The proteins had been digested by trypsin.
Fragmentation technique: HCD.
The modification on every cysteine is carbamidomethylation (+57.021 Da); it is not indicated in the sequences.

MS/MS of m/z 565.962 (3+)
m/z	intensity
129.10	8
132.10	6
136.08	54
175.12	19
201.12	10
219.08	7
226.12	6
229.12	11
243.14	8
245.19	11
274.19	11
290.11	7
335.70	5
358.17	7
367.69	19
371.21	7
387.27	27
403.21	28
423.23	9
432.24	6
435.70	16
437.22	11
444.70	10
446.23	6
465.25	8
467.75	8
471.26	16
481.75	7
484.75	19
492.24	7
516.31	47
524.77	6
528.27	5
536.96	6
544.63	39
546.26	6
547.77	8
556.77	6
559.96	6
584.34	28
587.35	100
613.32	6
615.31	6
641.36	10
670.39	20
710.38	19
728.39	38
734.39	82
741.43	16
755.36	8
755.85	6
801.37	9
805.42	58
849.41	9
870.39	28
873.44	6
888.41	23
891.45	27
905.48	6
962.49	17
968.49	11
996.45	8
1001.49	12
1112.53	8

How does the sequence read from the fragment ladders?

The neutral mass of the precursor (m/z 565.962, 3+) is 1694.864 Da.

Starting from water plus a proton (19.018), the y series reads from the C-terminus:
y1 175.12: +156.10 = R
y2 274.19: +99.07 = V
y3 387.27: +113.08 = L/I
y4 516.31: +129.04 = E
y5 587.35: +71.04 = A
y6 734.39: +147.04 = M(+15.99)
y7 805.42: +71.03 = A
y8 968.49: +163.07 = Y
y10 1112.53: +144.04 = tentatively G + S, order unknown
From the last y ion up to MH+: 583.34 = unidentified residues

We read the b series from the N-terminus, starting from a proton (1.007):
b2 243.14: +242.13 = tentatively E + L/I, or K + N, order unknown
b3 358.17: +115.03 = D
b4 471.26: +113.09 = L/I
b5 584.34: +113.08 = L/I
b6 641.36: +57.02 = G
b7 728.39: +87.03 = S
b8 891.45: +163.06 = Y
b9 962.49: +71.04 = A

That gives [242.13 Da]DLLGSYAM(ox)AELVR; these steps do not settle the rest. Mass does not tell L from I, so L stands for either.

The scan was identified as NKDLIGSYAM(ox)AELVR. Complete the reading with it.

The gap of 242.13 is NK, calculated 242.138.
Calculated mass 1694.866 Da; observed 1694.864 Da.

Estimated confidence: high
Identified fragments:
ion	m/z
immonium Y	136.08
y1	175.12
internal DL-CO	201.12
internal AM(ox)	219.08
b2-NH3	226.12
internal DL	229.12
b2	243.14
y2	274.19
y6-CH4SO²⁺	335.70
b3	358.17
y6²⁺	367.69
y7-CH4SO²⁺	371.21
y3	387.27
y7²⁺	403.21
b8-H2O²⁺	437.22
b8²⁺	446.23
b4	471.26
b9²⁺	481.75
y8²⁺	484.75
y4	516.31
y10-CH4SO²⁺	524.77
prec-CH4SO³⁺	544.63
b10-H2O²⁺	546.26
y10-H2O²⁺	547.77
y10²⁺	556.77
prec-H2O³⁺	559.96
b5	584.34
y5	587.35
y11²⁺	613.32
b6	641.36
y6-CH4SO	670.39
b7-H2O	710.38
b7	728.39
y6	734.39
y7-CH4SO	741.43
y7	805.42
b8-H2O	873.44
b8	891.45
b9	962.49
y8	968.49
y10	1112.53